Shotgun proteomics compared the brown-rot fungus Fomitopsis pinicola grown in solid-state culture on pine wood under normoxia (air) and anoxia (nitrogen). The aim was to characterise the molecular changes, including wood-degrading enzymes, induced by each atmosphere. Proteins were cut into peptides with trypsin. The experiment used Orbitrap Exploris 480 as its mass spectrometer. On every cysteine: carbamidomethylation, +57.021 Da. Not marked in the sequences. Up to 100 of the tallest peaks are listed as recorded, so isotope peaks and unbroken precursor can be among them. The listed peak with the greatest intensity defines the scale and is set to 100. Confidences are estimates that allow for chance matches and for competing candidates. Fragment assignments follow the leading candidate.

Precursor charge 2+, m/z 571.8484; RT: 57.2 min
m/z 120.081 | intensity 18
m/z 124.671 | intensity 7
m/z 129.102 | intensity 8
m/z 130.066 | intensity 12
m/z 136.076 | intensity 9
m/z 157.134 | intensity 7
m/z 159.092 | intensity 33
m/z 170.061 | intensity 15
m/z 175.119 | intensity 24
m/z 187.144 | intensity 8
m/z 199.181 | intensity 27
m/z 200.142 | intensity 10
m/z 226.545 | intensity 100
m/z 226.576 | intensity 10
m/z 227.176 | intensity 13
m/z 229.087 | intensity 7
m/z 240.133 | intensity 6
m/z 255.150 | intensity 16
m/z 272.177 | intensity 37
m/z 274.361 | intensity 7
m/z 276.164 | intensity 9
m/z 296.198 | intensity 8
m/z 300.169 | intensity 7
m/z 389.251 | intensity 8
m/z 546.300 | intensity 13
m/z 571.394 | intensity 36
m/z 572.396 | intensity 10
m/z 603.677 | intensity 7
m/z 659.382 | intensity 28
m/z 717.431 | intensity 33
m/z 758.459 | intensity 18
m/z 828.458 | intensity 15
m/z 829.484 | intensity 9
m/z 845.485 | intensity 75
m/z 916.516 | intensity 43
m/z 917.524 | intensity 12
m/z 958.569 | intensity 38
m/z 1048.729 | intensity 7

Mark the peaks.
175.119 (y1), 546.300 (y5), 659.382 (y6), 758.459 (y7), 829.484 (y8), 916.516 (y9), 227.176 (b2), 296.198 (b3-H2O), 199.181 (a2), 917.524 (y9 13C)

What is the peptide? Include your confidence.
LLSAVLTGVNR - almost certain, 99%

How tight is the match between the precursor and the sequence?
The calculated value is m/z 571.8482, and the resulting error is +0.3 ppm.

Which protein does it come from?
CBF-domain-containing protein (DAEQUDRAFT_729004, A0A165NZH1, Daedalea quercina), residues 573 to 583 (shared; other genes: 1).

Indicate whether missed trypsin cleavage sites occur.
None were missed.

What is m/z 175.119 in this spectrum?
m/z: 175.119 | Ion: y1 | Description: the last residue (R), charge 1+